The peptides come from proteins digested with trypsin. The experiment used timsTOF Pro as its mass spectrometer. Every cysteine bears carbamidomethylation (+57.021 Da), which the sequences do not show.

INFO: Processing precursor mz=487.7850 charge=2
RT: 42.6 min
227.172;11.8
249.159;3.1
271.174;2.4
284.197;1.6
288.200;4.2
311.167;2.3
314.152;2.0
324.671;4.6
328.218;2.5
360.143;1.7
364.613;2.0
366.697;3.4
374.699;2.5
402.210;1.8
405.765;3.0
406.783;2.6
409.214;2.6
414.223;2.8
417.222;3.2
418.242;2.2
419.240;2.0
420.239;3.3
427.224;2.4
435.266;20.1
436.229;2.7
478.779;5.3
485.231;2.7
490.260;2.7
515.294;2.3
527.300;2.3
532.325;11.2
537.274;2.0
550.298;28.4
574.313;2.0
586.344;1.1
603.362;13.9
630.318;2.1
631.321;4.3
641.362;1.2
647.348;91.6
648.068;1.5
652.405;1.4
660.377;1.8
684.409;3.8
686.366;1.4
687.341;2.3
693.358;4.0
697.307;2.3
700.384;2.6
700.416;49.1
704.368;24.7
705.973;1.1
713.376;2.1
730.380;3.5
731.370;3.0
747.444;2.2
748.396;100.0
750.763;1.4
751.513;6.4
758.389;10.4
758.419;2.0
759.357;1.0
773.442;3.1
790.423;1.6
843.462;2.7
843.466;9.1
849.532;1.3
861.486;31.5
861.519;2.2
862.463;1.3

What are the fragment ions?
227.17: b2
271.17: y2-NH3
288.20: y2
328.22: b3
374.70: y6++
418.24: y3-NH3
435.27: y3
478.78: prec-H2O++
550.30: y4
630.32: y5-NH3
647.35: y5
730.38: y6-H2O
731.37: y6-NH3
748.40: y6
843.47: y7-H2O
861.49: y7

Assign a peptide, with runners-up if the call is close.
1. ILTPDFLR | 99%